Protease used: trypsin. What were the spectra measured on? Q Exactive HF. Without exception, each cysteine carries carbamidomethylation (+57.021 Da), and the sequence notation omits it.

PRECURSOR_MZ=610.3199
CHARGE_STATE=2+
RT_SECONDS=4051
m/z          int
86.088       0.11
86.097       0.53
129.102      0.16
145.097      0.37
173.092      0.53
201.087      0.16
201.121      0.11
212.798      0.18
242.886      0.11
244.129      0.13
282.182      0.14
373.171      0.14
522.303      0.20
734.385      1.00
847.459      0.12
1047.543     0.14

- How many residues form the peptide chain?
  The peptide has 11 residues.

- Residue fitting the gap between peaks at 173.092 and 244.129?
  It works out to 71.037, which fits alanine (A) (residue mass 71.037).

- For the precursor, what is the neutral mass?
  The expression (m/z − 1.00728) × 2 evaluates to 1218.625 Da.

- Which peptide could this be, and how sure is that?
  TAAEIPDLYAR
Certainty: 99%

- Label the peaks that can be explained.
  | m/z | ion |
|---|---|
| 734.385 | y6+ |
| 86.097 | Imm-L/I |
| 173.092 | b2+ |
| 145.097 | a2+ |
| 522.303 | y4+ |
| 201.087 | internal-AE |
| 1047.543 | y9+ |
| 373.171 | b4+ |
| 244.129 | b3+ |
| 847.459 | y7+ |

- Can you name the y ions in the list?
  y4, y6, y7 and y9.

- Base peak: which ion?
  For m/z 734.385, the assignment is y6+: the last 6 residues (PDLYAR), charge 1+.